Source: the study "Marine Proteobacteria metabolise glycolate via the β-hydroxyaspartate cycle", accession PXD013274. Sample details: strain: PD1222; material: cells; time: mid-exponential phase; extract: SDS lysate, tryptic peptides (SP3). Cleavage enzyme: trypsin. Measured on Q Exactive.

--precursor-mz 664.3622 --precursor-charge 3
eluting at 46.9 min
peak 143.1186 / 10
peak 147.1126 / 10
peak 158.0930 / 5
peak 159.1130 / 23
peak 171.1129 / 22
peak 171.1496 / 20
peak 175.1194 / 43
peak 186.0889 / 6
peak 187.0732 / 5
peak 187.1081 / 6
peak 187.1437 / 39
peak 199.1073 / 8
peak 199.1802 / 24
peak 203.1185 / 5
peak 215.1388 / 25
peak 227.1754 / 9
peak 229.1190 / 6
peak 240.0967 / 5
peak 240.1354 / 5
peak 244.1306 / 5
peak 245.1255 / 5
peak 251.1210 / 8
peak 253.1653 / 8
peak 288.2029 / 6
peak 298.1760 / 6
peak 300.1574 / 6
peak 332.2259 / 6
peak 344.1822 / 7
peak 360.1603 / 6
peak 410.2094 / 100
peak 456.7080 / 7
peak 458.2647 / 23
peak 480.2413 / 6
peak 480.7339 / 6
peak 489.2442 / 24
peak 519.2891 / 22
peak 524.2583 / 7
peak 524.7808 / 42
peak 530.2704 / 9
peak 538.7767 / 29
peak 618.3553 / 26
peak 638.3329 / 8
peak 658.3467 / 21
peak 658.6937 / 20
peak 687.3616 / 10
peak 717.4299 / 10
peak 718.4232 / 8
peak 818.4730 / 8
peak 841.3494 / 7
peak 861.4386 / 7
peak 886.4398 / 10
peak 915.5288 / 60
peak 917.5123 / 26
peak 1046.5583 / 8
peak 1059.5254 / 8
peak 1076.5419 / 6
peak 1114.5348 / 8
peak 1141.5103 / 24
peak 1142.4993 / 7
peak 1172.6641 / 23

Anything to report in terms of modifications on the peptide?
Negative.

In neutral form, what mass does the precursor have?
M = (m/z − 1.00728) × 3 = 1990.065 Da.

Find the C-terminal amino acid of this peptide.
Arginine (R)

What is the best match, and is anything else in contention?
* IRDRYDASVPTVVGTVSR 0.99

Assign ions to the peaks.
175.1194 [y1]; 519.2891 [y5]; 618.3553 [y6]; 717.4299 [y7]; 818.4730 [y8]; 915.5288 [y9]; 458.2647 [y9++]; 1172.6641 [y12]; 861.4386 [y16++]; 410.2094 [b6++]; 489.2442 [b8++]; 1076.5419 [b9]; 538.7767 [b9++]; 687.3616 [b12++]; 158.0930 [y1-NH3]; 245.1255 [y2-NH3]; 253.1653 [b2-NH3]; 344.1822 [b5-NH3++]; 480.2413 [b8-H2O++]; 480.7339 [b8-NH3++]; 1059.5254 [b9-NH3]; 530.2704 [b9-NH3++]; 658.3467 [parent-H2O+++]; 658.6937 [parent-NH3+++]; 159.1130 [SV-CO internal]; 171.1129 [PT-CO internal]; 187.0732 [DA internal]; 187.1081 [SV internal]; 199.1073 [PT internal]; 298.1760 [VPT internal]

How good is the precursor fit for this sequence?
The error is +2.6 ppm relative to the theoretical m/z of 664.3605.

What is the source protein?
Methionine synthase (B12-independent) (Pden_1355, A1B1R3), residues 90 to 107.